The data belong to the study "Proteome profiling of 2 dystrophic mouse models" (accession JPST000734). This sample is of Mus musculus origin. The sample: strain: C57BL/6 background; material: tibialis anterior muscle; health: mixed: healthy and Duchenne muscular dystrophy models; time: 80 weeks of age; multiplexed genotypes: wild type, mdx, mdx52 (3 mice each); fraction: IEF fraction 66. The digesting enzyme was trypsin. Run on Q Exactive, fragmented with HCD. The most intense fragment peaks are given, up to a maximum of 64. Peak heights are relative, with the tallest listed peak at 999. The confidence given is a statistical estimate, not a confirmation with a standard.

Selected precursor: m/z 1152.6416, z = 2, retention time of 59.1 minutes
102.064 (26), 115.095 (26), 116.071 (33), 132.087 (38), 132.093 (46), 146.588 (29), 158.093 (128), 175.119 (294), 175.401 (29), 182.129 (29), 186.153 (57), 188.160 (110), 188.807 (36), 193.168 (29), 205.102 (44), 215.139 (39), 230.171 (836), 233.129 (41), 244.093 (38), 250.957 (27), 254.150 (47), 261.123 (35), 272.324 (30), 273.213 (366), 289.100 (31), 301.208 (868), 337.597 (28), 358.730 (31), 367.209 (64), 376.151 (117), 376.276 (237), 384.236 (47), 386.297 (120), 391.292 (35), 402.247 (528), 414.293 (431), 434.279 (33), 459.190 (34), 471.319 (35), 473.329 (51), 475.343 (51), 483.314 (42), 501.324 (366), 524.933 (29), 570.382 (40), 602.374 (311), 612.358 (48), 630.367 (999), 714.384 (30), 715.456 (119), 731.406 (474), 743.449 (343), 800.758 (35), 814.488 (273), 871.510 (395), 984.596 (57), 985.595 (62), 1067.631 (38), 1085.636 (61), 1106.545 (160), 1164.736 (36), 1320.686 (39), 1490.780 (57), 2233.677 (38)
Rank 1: [TMT6plex]-ALSEIAGITLPYDLTDQVR
Certainty: 40%
Alternative assignments: [TMT6plex]-ALSEIAGITLPYDTLDQVR (prob. 30%); none of these (prob. 30%)
The peaks leave doubt about the order of one residue pair.
Measured neutral mass: 2303.269 Da
Matched peaks, assuming the first: 175.119 = y1 | 402.247 = y3 | 731.406 = y6 | 1106.545 = y9 | 1320.686 = y11 | 1490.780 = y13 | 301.208 = b1 | 414.293 = b2 | 501.324 = b3 | 630.367 = b4 | 743.449 = b5 | 814.488 = b6 | 871.510 = b7 | 984.596 = b8 | 1085.636 = b9 | 158.093 = y1-NH3 | 384.236 = y3-H2O | 714.384 = y6-NH3 | 483.314 = b3-H2O | 612.358 = b4-H2O | 1067.631 = b9-H2O | 273.213 = a1 | 386.297 = a2 | 473.329 = a3 | 602.374 = a4 | 715.456 = a5 | 215.139 = IT internal | 233.129 = PY-CO internal | 244.093 = DQ internal | 261.123 = PY internal | 376.151 = PYD internal | 230.171 = cleaved tag | 985.595 = b8+i